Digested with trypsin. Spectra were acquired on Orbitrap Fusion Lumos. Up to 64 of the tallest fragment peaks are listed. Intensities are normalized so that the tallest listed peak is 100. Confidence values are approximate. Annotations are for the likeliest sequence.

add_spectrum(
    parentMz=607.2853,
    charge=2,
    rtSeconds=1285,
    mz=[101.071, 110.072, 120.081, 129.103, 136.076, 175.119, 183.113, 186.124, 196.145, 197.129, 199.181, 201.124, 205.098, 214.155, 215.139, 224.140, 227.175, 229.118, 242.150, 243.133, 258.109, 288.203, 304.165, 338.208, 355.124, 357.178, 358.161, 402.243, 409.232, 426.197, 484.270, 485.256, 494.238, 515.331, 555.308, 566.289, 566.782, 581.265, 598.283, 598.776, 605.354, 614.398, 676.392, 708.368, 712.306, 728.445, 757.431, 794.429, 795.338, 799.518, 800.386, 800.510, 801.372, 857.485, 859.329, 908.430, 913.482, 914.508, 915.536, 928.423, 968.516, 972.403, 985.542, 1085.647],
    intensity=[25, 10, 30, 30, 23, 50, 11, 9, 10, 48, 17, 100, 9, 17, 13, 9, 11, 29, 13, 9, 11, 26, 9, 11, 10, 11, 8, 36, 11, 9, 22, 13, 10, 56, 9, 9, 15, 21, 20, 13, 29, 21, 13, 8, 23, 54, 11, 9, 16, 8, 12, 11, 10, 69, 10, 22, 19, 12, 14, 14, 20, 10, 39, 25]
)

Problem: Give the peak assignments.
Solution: y1 at 175.12, y4 at 494.24, y5 at 581.27, y6 at 712.31, y7 at 859.33, b2 at 242.15, y8-CH4SO at 908.43, b2-H2O at 224.14, b3-NH3 at 338.21, a1 at 101.07, a2 at 214.16, p-H2O²⁺ at 598.28, p-NH3²⁺ at 598.78, immonium F at 120.08

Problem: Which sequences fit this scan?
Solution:
1. QLLM(+15.99)MSGFDR [0.90]

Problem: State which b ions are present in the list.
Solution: b2.

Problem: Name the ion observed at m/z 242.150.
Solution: Peak at m/z 242.150, assigned b2: the first 2 residues (QL), charge 1+.